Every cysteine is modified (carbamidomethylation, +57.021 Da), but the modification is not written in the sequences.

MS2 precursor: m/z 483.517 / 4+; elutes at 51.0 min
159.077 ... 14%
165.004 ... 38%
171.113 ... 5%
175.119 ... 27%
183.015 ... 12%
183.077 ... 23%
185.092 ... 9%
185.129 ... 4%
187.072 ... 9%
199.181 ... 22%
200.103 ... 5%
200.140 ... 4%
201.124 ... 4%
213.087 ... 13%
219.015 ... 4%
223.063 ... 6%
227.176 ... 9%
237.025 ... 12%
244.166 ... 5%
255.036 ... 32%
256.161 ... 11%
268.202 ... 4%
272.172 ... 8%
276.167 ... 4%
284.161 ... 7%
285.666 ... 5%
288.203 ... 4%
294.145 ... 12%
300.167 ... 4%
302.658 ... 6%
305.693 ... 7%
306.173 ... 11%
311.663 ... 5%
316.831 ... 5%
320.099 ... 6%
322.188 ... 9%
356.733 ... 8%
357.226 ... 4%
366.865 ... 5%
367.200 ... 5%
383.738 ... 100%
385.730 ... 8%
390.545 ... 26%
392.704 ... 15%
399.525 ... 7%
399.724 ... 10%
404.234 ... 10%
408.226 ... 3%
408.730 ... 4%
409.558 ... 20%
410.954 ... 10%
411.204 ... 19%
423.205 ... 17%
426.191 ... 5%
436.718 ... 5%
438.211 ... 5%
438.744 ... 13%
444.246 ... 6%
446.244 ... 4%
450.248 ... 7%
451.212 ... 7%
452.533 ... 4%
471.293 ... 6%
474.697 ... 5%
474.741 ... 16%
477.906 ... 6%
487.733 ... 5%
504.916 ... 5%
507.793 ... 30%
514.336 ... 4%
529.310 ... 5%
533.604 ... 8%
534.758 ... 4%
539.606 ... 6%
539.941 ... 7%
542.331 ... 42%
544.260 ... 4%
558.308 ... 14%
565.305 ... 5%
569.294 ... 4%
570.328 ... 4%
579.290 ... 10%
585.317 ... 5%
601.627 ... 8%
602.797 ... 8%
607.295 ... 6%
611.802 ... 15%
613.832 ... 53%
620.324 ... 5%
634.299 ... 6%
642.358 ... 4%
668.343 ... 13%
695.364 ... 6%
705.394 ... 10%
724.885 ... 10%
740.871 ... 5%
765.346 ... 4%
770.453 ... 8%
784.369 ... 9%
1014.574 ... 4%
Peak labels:
446.244: y4
1014.574: y9
507.793: y9²⁺
565.305: y10²⁺
613.832: y11²⁺
409.558: y11³⁺
695.364: y12²⁺
471.293: b5
542.331: b6
705.394: b7
200.140: y2-H2O
201.124: y2-NH3
514.336: a6
Proposed sequence: KLASAAYPDPSKQKPMAK
Estimated probability: 0.90
Mods: none; Calculated mass: 1930.0346 Da; Backbone bonds with an ion: 6 of 17; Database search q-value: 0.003; Protein match: Tyrosine--tRNA ligase, cytoplasmic (YARS1, P54577); Residues: 335-352; Protein's organism: Homo sapiens; Residues whose order the peaks leave open: K1-A5, P10-K14, P15-K18

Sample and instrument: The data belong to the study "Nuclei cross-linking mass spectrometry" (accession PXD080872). The sample is from Homo sapiens. Sample conditions: run type: fraction series; strain: HEK293; material: isolated nuclei; treatment: cross-linked with Azide-A-DSBSO; dose: 4 mM; extract: DBCO-enriched cross-linked peptides. The proteins underwent trypsin digestion. Fragmentation was carried out by HCD, with Orbitrap Exploris 480 as the instrument.